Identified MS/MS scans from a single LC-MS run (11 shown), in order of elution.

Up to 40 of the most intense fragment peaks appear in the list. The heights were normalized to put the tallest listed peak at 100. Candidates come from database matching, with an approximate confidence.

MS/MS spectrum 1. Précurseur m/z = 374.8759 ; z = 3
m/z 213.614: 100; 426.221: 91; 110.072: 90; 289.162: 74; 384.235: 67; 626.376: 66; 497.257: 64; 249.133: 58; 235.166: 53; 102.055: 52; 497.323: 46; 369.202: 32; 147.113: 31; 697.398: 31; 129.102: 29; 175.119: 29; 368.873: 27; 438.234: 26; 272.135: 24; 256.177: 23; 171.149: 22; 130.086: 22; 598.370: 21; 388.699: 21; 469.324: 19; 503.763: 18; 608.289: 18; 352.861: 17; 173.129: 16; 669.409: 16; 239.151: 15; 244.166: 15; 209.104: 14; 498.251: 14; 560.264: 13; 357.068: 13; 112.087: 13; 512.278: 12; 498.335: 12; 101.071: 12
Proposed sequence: VRQLEAHNR
Estimated confidence: 0.99
Peak annotations:
m/z 213.614: 100 y3^2; 426.221: 91 y3; 110.072: 90 imm H; 289.162: 74 y2; 384.235: 67 b3; 626.376: 66 ?; 497.257: 64 y4; 249.133: 58 y4^2; 235.166: 53 ?; 102.055: 52 imm E; 497.323: 46 b4; 369.202: 32 parent-17^3; 147.113: 31 ?; 697.398: 31 b6; 129.102: 29 ?; 175.119: 29 y1; 368.873: 27 parent-18^3; 438.234: 26 ?; 272.135: 24 y2-17; 256.177: 23 b2; 171.149: 22 ?; 130.086: 22 ?; 598.370: 21 ?; 388.699: 21 ?; 469.324: 19 a4; 503.763: 18 y8-17^2; 608.289: 18 y5-18; 352.861: 17 ?; 173.129: 16 ?; 669.409: 16 a6; 239.151: 15 b2-17; 244.166: 15 ?; 209.104: 14 internal AH; 498.251: 14 ?; 560.264: 13 ?; 357.068: 13 ?; 112.087: 13 imm R-17; 512.278: 12 y8^2; 498.335: 12 ?; 101.071: 12 imm Q

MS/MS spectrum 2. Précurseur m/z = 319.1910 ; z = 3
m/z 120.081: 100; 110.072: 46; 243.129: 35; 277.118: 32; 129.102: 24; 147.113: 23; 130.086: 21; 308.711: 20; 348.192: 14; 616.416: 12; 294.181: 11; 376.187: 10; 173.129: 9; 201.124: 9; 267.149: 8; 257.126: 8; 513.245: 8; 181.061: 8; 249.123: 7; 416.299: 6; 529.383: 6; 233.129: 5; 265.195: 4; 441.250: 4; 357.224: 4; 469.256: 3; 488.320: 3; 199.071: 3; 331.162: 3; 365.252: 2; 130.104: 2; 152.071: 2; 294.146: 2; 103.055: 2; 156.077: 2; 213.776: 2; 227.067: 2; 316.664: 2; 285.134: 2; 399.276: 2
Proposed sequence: [-17.0265]-QDLSKILR
Estimated confidence: 0.85
Other candidates: something unlisted [0.15]
Peak annotations:
m/z 120.081: 100 ?; 110.072: 46 ?; 243.129: 35 ?; 277.118: 32 ?; 129.102: 24 ?; 147.113: 23 ?; 130.086: 21 ?; 308.711: 20 y5^2; 348.192: 14 ?; 616.416: 12 y5; 294.181: 11 ?; 376.187: 10 ?; 173.129: 9 ?; 201.124: 9 ?; 267.149: 8 ?; 257.126: 8 ?; 513.245: 8 ?; 181.061: 8 ?; 249.123: 7 ?; 416.299: 6 ?; 529.383: 6 y4; 233.129: 5 ?; 265.195: 4 y4^2; 441.250: 4 ?; 357.224: 4 ?; 469.256: 3 ?; 488.320: 3 ?; 199.071: 3 a2; 331.162: 3 ?; 365.252: 2 y6^2; 130.104: 2 ?; 152.071: 2 ?; 294.146: 2 ?; 103.055: 2 ?; 156.077: 2 ?; 213.776: 2 ?; 227.067: 2 b2; 316.664: 2 ?; 285.134: 2 ?; 399.276: 2 ?

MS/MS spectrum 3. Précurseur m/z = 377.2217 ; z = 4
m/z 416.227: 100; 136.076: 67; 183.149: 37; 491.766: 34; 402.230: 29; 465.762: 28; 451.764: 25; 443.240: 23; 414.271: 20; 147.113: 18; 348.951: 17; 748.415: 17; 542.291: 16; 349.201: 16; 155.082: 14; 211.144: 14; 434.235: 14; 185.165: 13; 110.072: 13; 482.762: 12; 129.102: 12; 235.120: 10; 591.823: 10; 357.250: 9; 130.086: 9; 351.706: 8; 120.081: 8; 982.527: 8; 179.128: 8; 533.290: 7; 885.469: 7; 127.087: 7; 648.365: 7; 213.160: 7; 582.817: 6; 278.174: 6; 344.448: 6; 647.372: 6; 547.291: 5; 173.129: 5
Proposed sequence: LPLVTPHTQCRLK
Estimated confidence: 0.99
Peak annotations:
m/z 416.227: 100 b11^3; 136.076: 67 ?; 183.149: 37 a2; 491.766: 34 y8^2; 402.230: 29 ?; 465.762: 28 ?; 451.764: 25 ?; 443.240: 23 y7^2; 414.271: 20 ?; 147.113: 18 y1; 348.951: 17 y12^4; 748.415: 17 y6; 542.291: 16 y9^2; 349.201: 16 y12^4 13C; 155.082: 14 ?; 211.144: 14 b2; 434.235: 14 y7-18^2; 185.165: 13 internal LV-28; 110.072: 13 imm H; 482.762: 12 y8-18^2; 129.102: 12 y1-18; 235.120: 10 internal PH; 591.823: 10 y10^2; 357.250: 9 ?; 130.086: 9 y1-17; 351.706: 8 ?; 120.081: 8 ?; 982.527: 8 y8; 179.128: 8 ?; 533.290: 7 y9-18^2; 885.469: 7 y7; 127.087: 7 ?; 648.365: 7 y11^2; 213.160: 7 internal LV; 582.817: 6 y10-18^2; 278.174: 6 ?; 344.448: 6 ?; 647.372: 6 y5; 547.291: 5 ?; 173.129: 5 ?

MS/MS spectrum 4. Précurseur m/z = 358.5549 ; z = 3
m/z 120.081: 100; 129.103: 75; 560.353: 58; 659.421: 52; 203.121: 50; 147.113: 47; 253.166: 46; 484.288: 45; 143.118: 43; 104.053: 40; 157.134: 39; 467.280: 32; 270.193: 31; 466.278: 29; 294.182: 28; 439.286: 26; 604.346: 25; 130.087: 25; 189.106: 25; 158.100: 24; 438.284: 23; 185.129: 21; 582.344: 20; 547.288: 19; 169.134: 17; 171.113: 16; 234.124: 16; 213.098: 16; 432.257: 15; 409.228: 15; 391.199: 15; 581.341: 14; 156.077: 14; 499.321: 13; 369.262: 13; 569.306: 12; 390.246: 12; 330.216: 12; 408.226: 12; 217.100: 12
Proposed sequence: MVAIVGLSRK
Estimated confidence: 0.90
Peak annotations:
m/z 120.081: 100 ?; 129.103: 75 y1-18; 560.353: 58 y5; 659.421: 52 y6; 203.121: 50 a2; 147.113: 47 y1; 253.166: 46 ?; 484.288: 45 ?; 143.118: 43 ?; 104.053: 40 imm M; 157.134: 39 ?; 467.280: 32 ?; 270.193: 31 ?; 466.278: 29 ?; 294.182: 28 ?; 439.286: 26 ?; 604.346: 25 ?; 130.087: 25 y1-17; 189.106: 25 ?; 158.100: 24 ?; 438.284: 23 ?; 185.129: 21 ?; 582.344: 20 ?; 547.288: 19 ?; 169.134: 17 ?; 171.113: 16 ?; 234.124: 16 ?; 213.098: 16 ?; 432.257: 15 ?; 409.228: 15 ?; 391.199: 15 ?; 581.341: 14 ?; 156.077: 14 ?; 499.321: 13 ?; 369.262: 13 ?; 569.306: 12 ?; 390.246: 12 y3; 330.216: 12 y6^2; 408.226: 12 ?; 217.100: 12 ?

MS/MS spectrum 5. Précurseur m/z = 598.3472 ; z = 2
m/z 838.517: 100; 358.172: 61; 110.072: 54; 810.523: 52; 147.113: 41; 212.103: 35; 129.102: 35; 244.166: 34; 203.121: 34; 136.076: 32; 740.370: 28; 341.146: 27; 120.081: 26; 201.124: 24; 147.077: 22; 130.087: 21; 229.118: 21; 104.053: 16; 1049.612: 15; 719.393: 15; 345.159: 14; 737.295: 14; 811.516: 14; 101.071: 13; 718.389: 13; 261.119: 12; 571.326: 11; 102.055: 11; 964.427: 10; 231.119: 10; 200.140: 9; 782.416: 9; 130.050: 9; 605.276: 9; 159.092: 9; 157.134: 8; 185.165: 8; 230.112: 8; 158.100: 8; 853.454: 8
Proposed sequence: GTLLRSPLPNQ
Estimated confidence: 0.90
Peak annotations:
m/z 838.517: 100 b8; 358.172: 61 y3; 110.072: 54 ?; 810.523: 52 a8; 147.113: 41 ?; 212.103: 35 ?; 129.102: 35 ?; 244.166: 34 a3; 203.121: 34 ?; 136.076: 32 ?; 740.370: 28 ?; 341.146: 27 y3-17; 120.081: 26 ?; 201.124: 24 ?; 147.077: 22 y1; 130.087: 21 ?; 229.118: 21 ?; 104.053: 16 ?; 1049.612: 15 b10; 719.393: 15 ?; 345.159: 14 ?; 737.295: 14 ?; 811.516: 14 ?; 101.071: 13 imm Q; 718.389: 13 ?; 261.119: 12 y2; 571.326: 11 ?; 102.055: 11 ?; 964.427: 10 ?; 231.119: 10 ?; 200.140: 9 ?; 782.416: 9 ?; 130.050: 9 y1-17; 605.276: 9 ?; 159.092: 9 ?; 157.134: 8 ?; 185.165: 8 ?; 230.112: 8 ?; 158.100: 8 ?; 853.454: 8 ?

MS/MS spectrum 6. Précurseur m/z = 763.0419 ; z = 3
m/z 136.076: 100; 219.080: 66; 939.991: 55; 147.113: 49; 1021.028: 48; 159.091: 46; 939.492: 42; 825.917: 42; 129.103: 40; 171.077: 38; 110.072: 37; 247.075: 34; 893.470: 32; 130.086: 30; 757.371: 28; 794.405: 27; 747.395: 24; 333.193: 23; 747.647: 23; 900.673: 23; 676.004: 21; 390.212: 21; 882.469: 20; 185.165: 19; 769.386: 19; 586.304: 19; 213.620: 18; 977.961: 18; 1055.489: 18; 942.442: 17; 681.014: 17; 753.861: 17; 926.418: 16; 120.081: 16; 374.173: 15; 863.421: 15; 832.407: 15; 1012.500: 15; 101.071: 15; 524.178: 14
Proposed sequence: DMYNIIRIHNQNNEQAWK
Estimated confidence: 0.90
Peak annotations:
m/z 136.076: 100 imm Y; 219.080: 66 a2; 939.991: 55 y15^2 13C; 147.113: 49 y1; 1021.028: 48 y16^2; 159.091: 46 imm W; 939.492: 42 y15^2; 825.917: 42 ?; 129.103: 40 y1-18; 171.077: 38 ?; 110.072: 37 imm H; 247.075: 34 b2; 893.470: 32 ?; 130.086: 30 y1-17; 757.371: 28 parent-17^3; 794.405: 27 ?; 747.395: 24 ?; 333.193: 23 y2; 747.647: 23 ?; 900.673: 23 ?; 676.004: 21 ?; 390.212: 21 ?; 882.469: 20 y14^2; 185.165: 19 ?; 769.386: 19 y12^2; 586.304: 19 ?; 213.620: 18 ?; 977.961: 18 b16^2; 1055.489: 18 ?; 942.442: 17 b15^2; 681.014: 17 y16^3; 753.861: 17 ?; 926.418: 16 ?; 120.081: 16 ?; 374.173: 15 ?; 863.421: 15 ?; 832.407: 15 ?; 1012.500: 15 y16-17^2; 101.071: 15 imm Q; 524.178: 14 b4

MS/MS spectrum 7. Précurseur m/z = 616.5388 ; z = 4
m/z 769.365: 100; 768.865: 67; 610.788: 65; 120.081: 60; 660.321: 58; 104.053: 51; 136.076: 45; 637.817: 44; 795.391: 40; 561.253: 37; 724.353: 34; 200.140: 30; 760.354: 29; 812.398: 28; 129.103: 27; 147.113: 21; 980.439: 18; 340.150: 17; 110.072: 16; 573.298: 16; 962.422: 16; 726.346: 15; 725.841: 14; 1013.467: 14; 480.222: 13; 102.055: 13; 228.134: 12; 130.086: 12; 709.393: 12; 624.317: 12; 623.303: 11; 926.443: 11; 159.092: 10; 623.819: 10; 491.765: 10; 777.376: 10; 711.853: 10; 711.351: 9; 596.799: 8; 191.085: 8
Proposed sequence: VGHGEPSDRADVVMSMATDDFVK
Estimated confidence: 0.90
Peak annotations:
m/z 769.365: 100 b15^2; 768.865: 67 ?; 610.788: 65 b12^2; 120.081: 60 imm F; 660.321: 58 b13^2; 104.053: 51 imm M; 136.076: 45 ?; 637.817: 44 ?; 795.391: 40 y7; 561.253: 37 b11^2; 724.353: 34 y6; 200.140: 30 ?; 760.354: 29 b15-18^2; 812.398: 28 ?; 129.103: 27 a2; 147.113: 21 y1; 980.439: 18 ?; 340.150: 17 ?; 110.072: 16 imm H; 573.298: 16 ?; 962.422: 16 ?; 726.346: 15 b14^2 13C; 725.841: 14 b14^2; 1013.467: 14 y9; 480.222: 13 b5; 102.055: 13 imm E; 228.134: 12 ?; 130.086: 12 y1-17; 709.393: 12 ?; 624.317: 12 ?; 623.303: 11 y5; 926.443: 11 ?; 159.092: 10 ?; 623.819: 10 ?; 491.765: 10 ?; 777.376: 10 y7-18; 711.853: 10 ?; 711.351: 9 ?; 596.799: 8 ?; 191.085: 8 ?

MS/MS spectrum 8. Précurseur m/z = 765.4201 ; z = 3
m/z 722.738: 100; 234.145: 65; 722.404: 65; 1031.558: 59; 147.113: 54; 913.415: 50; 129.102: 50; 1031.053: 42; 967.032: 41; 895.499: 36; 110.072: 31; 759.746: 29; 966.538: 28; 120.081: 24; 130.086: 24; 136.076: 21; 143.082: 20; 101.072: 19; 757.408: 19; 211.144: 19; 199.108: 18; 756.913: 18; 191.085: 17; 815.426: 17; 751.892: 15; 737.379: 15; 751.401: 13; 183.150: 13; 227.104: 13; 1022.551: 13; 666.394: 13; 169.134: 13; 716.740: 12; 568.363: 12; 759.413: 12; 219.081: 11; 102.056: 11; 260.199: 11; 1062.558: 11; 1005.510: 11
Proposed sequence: EPRGIIPLENLSIREVEDSK
Estimated confidence: 0.90
Peak annotations:
m/z 722.738: 100 y19^3 13C; 234.145: 65 y2; 722.404: 65 y19^3; 1031.558: 59 b18^2 13C; 147.113: 54 y1; 913.415: 50 ?; 129.102: 50 y1-18; 1031.053: 42 b18^2; 967.032: 41 ?; 895.499: 36 ?; 110.072: 31 ?; 759.746: 29 parent-17^3; 966.538: 28 ?; 120.081: 24 ?; 130.086: 24 y1-17; 136.076: 21 ?; 143.082: 20 ?; 101.072: 19 ?; 757.408: 19 ?; 211.144: 19 ?; 199.108: 18 a2; 756.913: 18 ?; 191.085: 17 ?; 815.426: 17 ?; 751.892: 15 ?; 737.379: 15 ?; 751.401: 13 ?; 183.150: 13 ?; 227.104: 13 b2; 1022.551: 13 ?; 666.394: 13 b6; 169.134: 13 ?; 716.740: 12 ?; 568.363: 12 ?; 759.413: 12 parent-18^3; 219.081: 11 ?; 102.056: 11 a1; 260.199: 11 ?; 1062.558: 11 ?; 1005.510: 11 ?

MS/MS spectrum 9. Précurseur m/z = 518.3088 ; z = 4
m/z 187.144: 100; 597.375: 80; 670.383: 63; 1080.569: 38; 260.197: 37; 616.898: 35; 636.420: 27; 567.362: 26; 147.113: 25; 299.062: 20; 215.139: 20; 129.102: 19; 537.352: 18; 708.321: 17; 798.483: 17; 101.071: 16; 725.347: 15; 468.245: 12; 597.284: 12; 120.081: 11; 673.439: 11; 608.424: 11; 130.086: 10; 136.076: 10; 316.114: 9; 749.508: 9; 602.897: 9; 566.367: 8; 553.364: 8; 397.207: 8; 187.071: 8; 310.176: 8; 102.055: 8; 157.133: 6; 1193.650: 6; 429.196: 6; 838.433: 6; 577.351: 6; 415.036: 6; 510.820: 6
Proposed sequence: IRIVDPRLGIVLQEASYK
Estimated confidence: 0.99
Peak annotations:
m/z 187.144: 100 ?; 597.375: 80 b5; 670.383: 63 ?; 1080.569: 38 ?; 260.197: 37 ?; 616.898: 35 b11^2; 636.420: 27 internal PRLGIV; 567.362: 26 b10^2; 147.113: 25 y1; 299.062: 20 ?; 215.139: 20 ?; 129.102: 19 y1-18; 537.352: 18 internal PRLGI; 708.321: 17 y6-17; 798.483: 17 ?; 101.071: 16 imm Q; 725.347: 15 y6; 468.245: 12 y4; 597.284: 12 y5; 120.081: 11 ?; 673.439: 11 b12^2; 608.424: 11 ?; 130.086: 10 y1-17; 136.076: 10 imm Y; 316.114: 9 ?; 749.508: 9 ?; 602.897: 9 ?; 566.367: 8 ?; 553.364: 8 ?; 397.207: 8 y3; 187.071: 8 ?; 310.176: 8 y2; 102.055: 8 imm E; 157.133: 6 ?; 1193.650: 6 ?; 429.196: 6 ?; 838.433: 6 y7; 577.351: 6 ?; 415.036: 6 ?; 510.820: 6 b9^2

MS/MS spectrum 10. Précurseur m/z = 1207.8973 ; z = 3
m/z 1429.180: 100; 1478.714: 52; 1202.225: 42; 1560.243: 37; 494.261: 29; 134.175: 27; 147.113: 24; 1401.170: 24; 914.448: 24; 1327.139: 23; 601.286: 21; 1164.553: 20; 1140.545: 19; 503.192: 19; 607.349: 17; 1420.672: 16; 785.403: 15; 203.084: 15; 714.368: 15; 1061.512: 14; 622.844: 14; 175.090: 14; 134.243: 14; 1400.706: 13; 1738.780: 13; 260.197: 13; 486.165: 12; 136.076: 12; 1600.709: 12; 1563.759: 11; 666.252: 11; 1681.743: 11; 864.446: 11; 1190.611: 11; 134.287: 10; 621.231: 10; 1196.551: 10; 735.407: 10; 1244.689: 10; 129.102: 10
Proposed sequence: MAGNEYVGFSNATFQSERESGDRNFAIGYYLK
Estimated confidence: 0.90
Peak annotations:
m/z 1429.180: 100 y25^2; 1478.714: 52 y26^2; 1202.225: 42 parent-17^3; 1560.243: 37 y27^2; 494.261: 29 ?; 134.175: 27 ?; 147.113: 24 y1; 1401.170: 24 ?; 914.448: 24 ?; 1327.139: 23 y23^2; 601.286: 21 ?; 1164.553: 20 ?; 1140.545: 19 y19^2; 503.192: 19 b5; 607.349: 17 ?; 1420.672: 16 y25-17^2; 785.403: 15 ?; 203.084: 15 b2; 714.368: 15 ?; 1061.512: 14 ?; 622.844: 14 y10^2; 175.090: 14 a2; 134.243: 14 ?; 1400.706: 13 ?; 1738.780: 13 ?; 260.197: 13 y2; 486.165: 12 b5-17; 136.076: 12 imm Y; 1600.709: 12 ?; 1563.759: 11 ?; 666.252: 11 b6; 1681.743: 11 b30^2; 864.446: 11 ?; 1190.611: 11 ?; 134.287: 10 ?; 621.231: 10 ?; 1196.551: 10 ?; 735.407: 10 ?; 1244.689: 10 y10; 129.102: 10 y1-18

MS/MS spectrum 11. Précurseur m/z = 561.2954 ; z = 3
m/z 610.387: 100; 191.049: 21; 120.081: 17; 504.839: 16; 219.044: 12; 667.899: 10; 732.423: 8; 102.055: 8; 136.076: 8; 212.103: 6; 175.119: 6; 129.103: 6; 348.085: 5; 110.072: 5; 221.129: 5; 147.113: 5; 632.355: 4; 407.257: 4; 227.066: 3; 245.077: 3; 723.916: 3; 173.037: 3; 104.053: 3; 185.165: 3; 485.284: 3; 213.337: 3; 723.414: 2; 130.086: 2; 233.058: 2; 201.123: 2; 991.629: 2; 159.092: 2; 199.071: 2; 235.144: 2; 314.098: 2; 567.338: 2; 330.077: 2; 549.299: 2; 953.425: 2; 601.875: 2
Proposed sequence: DCEDPNPLIRALAVR
Estimated confidence: 0.90
Peak annotations:
m/z 610.387: 100 y11^2; 191.049: 21 a2; 120.081: 17 ?; 504.839: 16 y9^2; 219.044: 12 b2; 667.899: 10 y12^2; 732.423: 8 y13^2; 102.055: 8 imm E; 136.076: 8 ?; 212.103: 6 internal PN; 175.119: 6 y1; 129.103: 6 ?; 348.085: 5 b3; 110.072: 5 ?; 221.129: 5 ?; 147.113: 5 ?; 632.355: 4 ?; 407.257: 4 ?; 227.066: 3 internal ED-18; 245.077: 3 internal ED; 723.916: 3 y13-18^2 13C; 173.037: 3 ?; 104.053: 3 ?; 185.165: 3 ?; 485.284: 3 ?; 213.337: 3 ?; 723.414: 2 y13-18^2; 130.086: 2 ?; 233.058: 2 internal CE; 201.123: 2 ?; 991.629: 2 ?; 159.092: 2 ?; 199.071: 2 ?; 235.144: 2 ?; 314.098: 2 ?; 567.338: 2 ?; 330.077: 2 b3-18; 549.299: 2 ?; 953.425: 2 ?; 601.875: 2 y11-17^2

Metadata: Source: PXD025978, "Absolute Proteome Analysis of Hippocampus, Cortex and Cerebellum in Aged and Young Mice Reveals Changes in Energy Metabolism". Biological source: Mus musculus. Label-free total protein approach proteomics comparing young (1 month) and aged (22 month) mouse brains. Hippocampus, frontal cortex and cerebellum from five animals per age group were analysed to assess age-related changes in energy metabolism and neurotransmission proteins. Sample conditions: strain: C57BL/10J; extract: SDS lysate, MED FASP LysC and trypsin digest. The proteins had been digested by trypsin. Peptides were fragmented with HCD and the spectra were recorded on Q Exactive HF.